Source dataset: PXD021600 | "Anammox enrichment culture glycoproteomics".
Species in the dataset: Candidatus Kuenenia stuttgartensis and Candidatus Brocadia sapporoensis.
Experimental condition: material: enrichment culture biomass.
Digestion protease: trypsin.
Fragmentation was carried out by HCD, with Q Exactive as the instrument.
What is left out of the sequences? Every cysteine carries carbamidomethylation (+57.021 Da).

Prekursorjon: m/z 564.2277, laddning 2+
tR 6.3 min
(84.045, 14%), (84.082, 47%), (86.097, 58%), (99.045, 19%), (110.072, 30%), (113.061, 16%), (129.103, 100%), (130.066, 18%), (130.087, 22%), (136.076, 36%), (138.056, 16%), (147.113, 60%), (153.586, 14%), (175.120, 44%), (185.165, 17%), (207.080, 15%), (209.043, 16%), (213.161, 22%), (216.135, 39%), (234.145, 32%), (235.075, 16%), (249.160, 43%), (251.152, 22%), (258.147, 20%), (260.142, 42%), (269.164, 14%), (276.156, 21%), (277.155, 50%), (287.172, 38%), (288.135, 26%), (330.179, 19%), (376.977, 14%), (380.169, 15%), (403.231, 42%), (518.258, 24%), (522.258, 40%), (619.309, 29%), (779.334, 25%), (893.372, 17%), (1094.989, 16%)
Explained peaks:
y1 +R 175.120
y3 +VE 403.231
y4 +D 518.258
y5 +T 619.309
y6 +C 779.334
y7 +N 893.372
b2 +M[+15.9949]S 235.075
a2 207.080
E-H2O immonium 84.045
Call: M[+15.9949]SNCTDVER (prob. 99%)
Modified residues: oxidation on M1 | Molecular formula: C41H70N14O19S2 | Calculated monoisotopic mass: 1126.4383 Da | Share of listed intensity explained: 19% | Bond coverage: 6 of 8